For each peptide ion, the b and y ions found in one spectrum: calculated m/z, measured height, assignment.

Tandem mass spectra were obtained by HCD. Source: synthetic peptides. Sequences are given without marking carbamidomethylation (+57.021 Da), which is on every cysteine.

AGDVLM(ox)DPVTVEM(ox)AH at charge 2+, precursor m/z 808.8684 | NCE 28
156.077/22% [y1]
227.114/10% [y2]
244.093/73% [b3]
343.161/62% [b4]
374.149/18% [y3]
450.218/6% [y8++]
456.245/41% [b5]
503.192/38% [y4]
507.732/2% [y9++]
581.249/7% [y10++]
602.260/21% [y5]
603.281/24% [b6]
637.791/23% [y11++]
687.326/5% [y12++]
703.308/41% [y6]
718.308/30% [b7]
802.376/7% [y7]
815.360/1% [b8]
899.429/100% [y8]
914.429/9% [b9]
1014.456/57% [y9]
1015.477/16% [b10]
1114.545/2% [b11]
1161.491/46% [y10]
1274.576/24% [y11]

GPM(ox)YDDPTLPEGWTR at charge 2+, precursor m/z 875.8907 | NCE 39
155.081/16% [b2]
175.119/21% [y1]
276.167/6% [y2]
302.117/14% [b3]
462.246/4% [y3]
465.180/2% [b4]
519.267/38% [y4]
580.207/4% [b5]
648.310/3% [y5]
745.363/52% [y6]
858.447/9% [y7]
959.495/6% [y8]
1056.547/100% [y9]
1171.574/7% [y10]
1286.601/4% [y11]
1449.664/3% [y12]

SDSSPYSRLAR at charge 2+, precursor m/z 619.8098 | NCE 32
175.119/14% [y1]
203.066/7% [b2]
246.156/1% [y2]
290.098/4% [b3]
359.240/2% [y3]
431.748/7% [y7++]
475.264/4% [y8++]
518.780/100% [y9++]
862.489/3% [y7]
1064.501/6% [b10]

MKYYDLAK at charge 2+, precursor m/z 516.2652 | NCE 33
147.113/29% [y1]
218.150/20% [y2]
260.143/18% [b2]
331.234/23% [y3]
423.206/12% [b3]
446.261/16% [y4]
450.745/25% [y7++]
586.269/1% [b4]
609.324/29% [y5]
701.296/3% [b5]
772.388/100% [y6]
814.380/2% [b6]
885.417/2% [b7]
900.483/19% [y7]

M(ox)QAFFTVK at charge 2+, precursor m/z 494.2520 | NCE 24
147.113/24% [y1]
246.181/11% [y2]
276.101/43% [b2]
347.138/21% [b3]
347.229/18% [y3]
494.297/53% [y4]
641.275/2% [b5]
641.366/54% [y5]
712.403/100% [y6]
742.323/3% [b6]
840.461/15% [y7]
841.391/2% [b7]

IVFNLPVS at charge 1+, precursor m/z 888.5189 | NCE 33
205.118/4% [y2]
213.160/56% [b2]
302.171/89% [y3]
360.228/28% [b3]
415.255/20% [y4]
474.271/100% [b4]
587.355/60% [b5]
684.408/3% [b6]
783.476/2% [b7]

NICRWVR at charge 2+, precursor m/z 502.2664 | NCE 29
175.119/100% [y1]
228.134/17% [b2]
274.187/11% [y2]
308.688/2% [y4++]
388.165/3% [b3]
388.703/7% [y5++]
445.245/10% [y6++]
460.267/22% [y3]
544.266/13% [b4]
730.345/14% [b5]
776.398/8% [y5]
829.414/48% [b6]

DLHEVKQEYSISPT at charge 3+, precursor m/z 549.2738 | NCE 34
120.066/2% [y1]
217.118/100% [y2]
229.118/2% [b2]
304.150/6% [y3]
366.177/16% [b3]
425.725/2% [b7++]
490.246/3% [b8++]
495.220/13% [b4]
571.777/3% [b9++]
594.288/11% [b5]
615.293/6% [b10++]
715.352/2% [b12++]
722.383/1% [b6]
979.484/1% [b8]

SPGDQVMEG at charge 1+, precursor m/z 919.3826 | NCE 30
185.092/12% [b2]
242.114/12% [b3]
336.122/9% [y3]
357.140/45% [b4]
485.199/74% [b5]
563.249/7% [y5]
584.267/100% [b6]
715.308/22% [b7]
844.351/14% [b8]

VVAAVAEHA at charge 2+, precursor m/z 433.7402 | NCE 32
199.144/78% [b2]
227.114/100% [y2]
270.181/20% [b3]
341.218/5% [b4]
356.156/22% [y3]
427.194/30% [y4]
526.262/18% [y5]
597.299/15% [y6]
668.336/48% [y7]

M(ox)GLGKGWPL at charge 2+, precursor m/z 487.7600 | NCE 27
205.064/12% [b2]
229.155/100% [y2]
318.148/14% [b3]
373.686/3% [b7++]
375.170/2% [b4]
415.234/2% [y3]
422.213/11% [b8++]
503.265/2% [b5]
560.286/3% [b6]
600.350/3% [y5]
657.372/23% [y6]
746.365/44% [b7]
770.456/6% [y7]
827.477/8% [y8]

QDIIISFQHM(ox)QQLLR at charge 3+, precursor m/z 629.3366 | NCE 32
175.119/27% [y1]
244.093/48% [b2]
288.203/12% [y2]
357.177/33% [b3]
401.287/12% [y3]
470.261/5% [b4]
471.253/31% [y7++]
529.346/14% [y4]
535.282/6% [y8++]
583.345/1% [b5]
608.816/26% [y9++]
652.332/100% [y10++]
657.404/27% [y5]
708.874/78% [y11++]
765.417/34% [y12++]
804.440/24% [y6]
821.958/14% [y13++]
879.472/5% [y14++]
941.499/25% [y7]
1069.557/7% [y8]
1216.625/3% [y9]
1303.658/6% [y10]
1416.742/2% [y11]